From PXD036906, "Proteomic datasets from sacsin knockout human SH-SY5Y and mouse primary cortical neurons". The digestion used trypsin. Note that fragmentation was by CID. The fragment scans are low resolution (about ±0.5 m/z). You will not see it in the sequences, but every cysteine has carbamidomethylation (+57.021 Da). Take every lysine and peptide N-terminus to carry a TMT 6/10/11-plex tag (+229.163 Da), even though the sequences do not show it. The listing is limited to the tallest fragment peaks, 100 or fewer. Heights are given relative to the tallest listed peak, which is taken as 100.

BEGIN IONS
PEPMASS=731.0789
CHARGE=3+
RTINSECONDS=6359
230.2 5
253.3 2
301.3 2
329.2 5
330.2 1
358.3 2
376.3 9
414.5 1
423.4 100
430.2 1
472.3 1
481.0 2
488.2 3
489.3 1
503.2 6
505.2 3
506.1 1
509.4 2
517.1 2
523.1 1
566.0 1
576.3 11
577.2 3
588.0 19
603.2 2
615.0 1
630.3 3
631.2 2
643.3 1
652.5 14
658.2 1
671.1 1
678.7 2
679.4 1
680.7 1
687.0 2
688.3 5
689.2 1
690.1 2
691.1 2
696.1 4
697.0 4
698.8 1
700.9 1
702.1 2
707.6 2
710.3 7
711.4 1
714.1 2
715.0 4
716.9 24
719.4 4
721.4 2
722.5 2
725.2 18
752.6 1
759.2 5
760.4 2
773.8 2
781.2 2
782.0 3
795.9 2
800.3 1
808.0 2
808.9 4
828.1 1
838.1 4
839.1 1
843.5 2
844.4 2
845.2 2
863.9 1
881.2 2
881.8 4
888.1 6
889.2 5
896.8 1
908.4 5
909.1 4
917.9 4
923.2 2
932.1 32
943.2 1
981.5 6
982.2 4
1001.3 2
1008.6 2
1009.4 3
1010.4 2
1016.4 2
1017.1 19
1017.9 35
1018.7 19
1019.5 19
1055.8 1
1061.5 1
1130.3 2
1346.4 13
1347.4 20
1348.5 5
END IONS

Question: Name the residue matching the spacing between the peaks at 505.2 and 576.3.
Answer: The difference is 71.1, which corresponds to alanine (A), residue mass 71.0.

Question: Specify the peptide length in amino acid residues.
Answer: 15 residues.

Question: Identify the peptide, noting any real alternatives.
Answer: VTSLEEELTDLRAEK
How sure: 99%
Lower-ranked matches: none found

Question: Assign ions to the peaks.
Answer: b1 at 329.2, y1 at 376.3, y5^2 at 423.4, y2-NH3 at 488.2, y2 at 505.2, y2 iso1 at 506.1, y3 at 576.3, y3 iso1 at 577.2, y8^2 or y13^3 at 588.0, b4 at 630.3, y9^2 at 652.5, y10^2 at 716.9, precursor-H2O^3 at 725.2, b5 at 759.2, b5 iso1 at 760.4, y11^2 at 781.2, y12^2 at 838.1, b14^2 at 908.4, y14^2 at 932.1, b7 at 1017.1, b10 at 1346.4

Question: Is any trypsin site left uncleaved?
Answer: 1 missed: after R12.

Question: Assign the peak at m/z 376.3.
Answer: mz=376.3; ion=y1; description=the last residue (K), charge 1+

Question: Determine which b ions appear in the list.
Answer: b1, b4, b5, b7, b10 and b14.

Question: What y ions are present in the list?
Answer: y1, y2, y3, y5, y9, y10, y11, y12 and y14.